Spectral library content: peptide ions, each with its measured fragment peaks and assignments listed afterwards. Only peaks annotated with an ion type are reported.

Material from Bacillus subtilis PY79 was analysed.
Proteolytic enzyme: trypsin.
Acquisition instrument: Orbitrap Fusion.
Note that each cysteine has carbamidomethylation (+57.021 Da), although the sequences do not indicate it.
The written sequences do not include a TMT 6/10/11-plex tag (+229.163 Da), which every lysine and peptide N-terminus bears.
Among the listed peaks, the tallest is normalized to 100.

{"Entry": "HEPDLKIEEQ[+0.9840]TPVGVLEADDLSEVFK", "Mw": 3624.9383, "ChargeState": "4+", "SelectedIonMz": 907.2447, "peak_mz": [110.072,120.081,169.134,183.113,197.129,201.123,213.087,215.139,229.118,230.170,243.134,254.150,298.140,302.098,316.151,353.219,367.230,376.276,468.278,496.273,523.345,593.990,622.414,708.354,751.455,838.489,930.493,951.575,1008.541,1178.694,1181.625,1252.670,1291.779,1420.824,1549.865,1650.919,1678.914,1761.949,1779.956,1948.089,1976.079,2033.100,2104.164,2132.164], "h": [5,8,7,3,8,6,3,5,3,39,9,8,3,4,3,4,8,53,3,18,62,4,30,6,15,31,3,7,3,6,4,6,10,21,21,11,36,26,70,11,37,100,10,50], "assignment": ["H immonium","F immonium","int PV-CO","int LS-H2O","int PV","int LS","int PD","int IE-CO","int DL","whole tag","int IE","int PVG","int DLS-H2O","int ADD","int DLS","int PVGV","b1","y1","a2","b2","y2","b11+++","y3","b4","y4","y5","b12-NH3++","y6","b14-NH3++","b6","y8","y9","b7","b8","b9","a10","b10","b11-H2O","b11","a13","b13","b14","a15","b15"]}
Confidence in the match: 0.95

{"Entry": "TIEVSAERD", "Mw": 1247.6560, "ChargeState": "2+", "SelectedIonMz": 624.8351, "peak_mz": [102.055,112.087,230.171,273.120,290.147,303.224,331.219,416.309,444.304,490.228,545.352,558.319,573.347,577.260,615.830,644.421,672.415,676.329,731.452,741.436,759.448,788.341,802.490,805.372,812.474,830.485,918.456,931.530,959.527], "h": [10,13,77,31,32,20,41,7,27,9,13,21,100,15,17,9,49,47,6,31,67,10,8,32,20,35,41,7,36], "assignment": ["E immonium","R-NH3 immonium","whole tag","y2-NH3","y2","a1","b1","a2","b2","y4","a3","b8++","b3","y5","p-H2O++","a4","b4","y6","a5","b5-H2O","b5","y7-NH3","a6","y7","b6-H2O","b6","y8","a7","b7"]}
Confidence in the match: 0.99